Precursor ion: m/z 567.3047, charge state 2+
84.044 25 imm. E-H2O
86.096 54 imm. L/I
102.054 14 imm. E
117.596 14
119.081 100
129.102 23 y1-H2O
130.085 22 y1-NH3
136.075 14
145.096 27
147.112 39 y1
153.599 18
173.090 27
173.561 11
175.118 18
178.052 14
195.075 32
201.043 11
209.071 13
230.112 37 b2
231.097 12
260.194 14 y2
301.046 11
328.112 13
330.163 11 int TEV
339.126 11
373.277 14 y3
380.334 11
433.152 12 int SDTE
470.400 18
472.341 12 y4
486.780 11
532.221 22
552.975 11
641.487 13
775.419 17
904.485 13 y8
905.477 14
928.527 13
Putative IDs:
1) TQSDTEVLIK - very strong
Modifications: none
Molecular formula: C48H84N12O19
Precursor mass error: -2.4 ppm
Matched intensity: 38%
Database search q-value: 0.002
From protein: asparagine synthase (glutamine-hydrolyzing) (NITMOv2_3492, A0A0K2GGA1)
Species: Nitrospira moscoviensis
Precursor neutral mass: 1132.595 Da

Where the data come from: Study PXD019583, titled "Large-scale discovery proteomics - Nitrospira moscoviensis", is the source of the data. The sample derives from Nitrospira moscoviensis. The sample: run type: fraction series; strain: M-1; genome: NZ_CP011801.1; material: cells; medium: NOB mineral salts medium with nitrite; setting: membrane bioreactor, steady state; extract: soluble protein fraction, high pH reversed-phase fractionated; fraction: high pH fraction 1. Digestion enzyme: trypsin. The peptides were measured on Q Exactive.